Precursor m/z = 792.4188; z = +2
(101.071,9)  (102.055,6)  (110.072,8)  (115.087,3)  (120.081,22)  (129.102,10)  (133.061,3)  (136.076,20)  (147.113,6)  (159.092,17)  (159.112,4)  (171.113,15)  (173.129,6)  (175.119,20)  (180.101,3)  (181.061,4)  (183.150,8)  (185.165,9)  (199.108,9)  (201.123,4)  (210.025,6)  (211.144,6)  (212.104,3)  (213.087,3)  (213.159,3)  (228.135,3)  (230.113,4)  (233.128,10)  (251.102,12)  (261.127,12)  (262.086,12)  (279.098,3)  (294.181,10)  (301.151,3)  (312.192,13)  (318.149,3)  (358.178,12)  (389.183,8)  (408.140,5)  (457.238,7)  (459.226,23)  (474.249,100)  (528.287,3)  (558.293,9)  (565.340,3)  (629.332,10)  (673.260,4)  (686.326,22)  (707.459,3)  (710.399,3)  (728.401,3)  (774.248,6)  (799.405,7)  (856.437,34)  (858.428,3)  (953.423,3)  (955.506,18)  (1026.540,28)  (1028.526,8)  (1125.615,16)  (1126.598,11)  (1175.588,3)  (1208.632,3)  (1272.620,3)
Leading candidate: TPLM(+15.99)VAVGLPDPAMR (99%)
Monoisotopic mass: 1582.8211 Da
Precursor mass error: +1.2 ppm
Protein match: Ankyrin repeat domain-containing protein 63 (Ankrd63, A2ARS0)
Residues: 49-63
Species: Mus musculus
Observed mass: 1582.823 Da
Labelled peaks:
(101.071,9)(unknown)  (102.055,6)(unknown)  (110.072,8)(unknown)  (115.087,3)(unknown)  (120.081,22)(unknown)  (129.102,10)(unknown)  (133.061,3)(unknown)  (136.076,20)(unknown)  (147.113,6)(unknown)  (159.092,17)(unknown)  (159.112,4)(unknown)  (171.113,15)(a2)  (173.129,6)(unknown)  (175.119,20)(y1)  (180.101,3)(unknown)  (181.061,4)(unknown)  (183.150,8)(int PL-CO)  (185.165,9)(unknown)  (199.108,9)(b2)  (201.123,4)(unknown)  (210.025,6)(unknown)  (211.144,6)(int PL)  (212.104,3)(unknown)  (213.087,3)(int PD)  (213.159,3)(unknown)  (228.135,3)(int AVG)  (230.113,4)(unknown)  (233.128,10)(unknown)  (251.102,12)(unknown)  (261.127,12)(int LM(+15.99))  (262.086,12)(unknown)  (279.098,3)(unknown)  (294.181,10)(b3-H2O)  (301.151,3)(unknown)  (312.192,13)(b3)  (318.149,3)(int M(+15.99)VA)  (358.178,12)(int PLM(+15.99))  (389.183,8)(unknown)  (408.140,5)(unknown)  (457.238,7)(unknown)  (459.226,23)(b4)  (474.249,100)(y4)  (528.287,3)(int PLM(+15.99)VA)  (558.293,9)(b5)  (565.340,3)(unknown)  (629.332,10)(b6)  (673.260,4)(unknown)  (686.326,22)(y6)  (707.459,3)(unknown)  (710.399,3)(unknown)  (728.401,3)(b7)  (774.248,6)(unknown)  (799.405,7)(y7)  (856.437,34)(y8)  (858.428,3)(unknown)  (953.423,3)(unknown)  (955.506,18)(y9)  (1026.540,28)(y10)  (1028.526,8)(unknown)  (1125.615,16)(y11)  (1126.598,11)(unknown)  (1175.588,3)(unknown)  (1208.632,3)(unknown)  (1272.620,3)(unknown)

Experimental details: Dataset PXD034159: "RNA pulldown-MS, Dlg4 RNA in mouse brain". In terms of species, the sample is from Mus musculus. Conditions of this sample: material: brain lysate; extract: RNA pulldown eluate (biotin elution). Cleavage enzyme: trypsin. Tandem mass spectra were obtained on Q Exactive HF.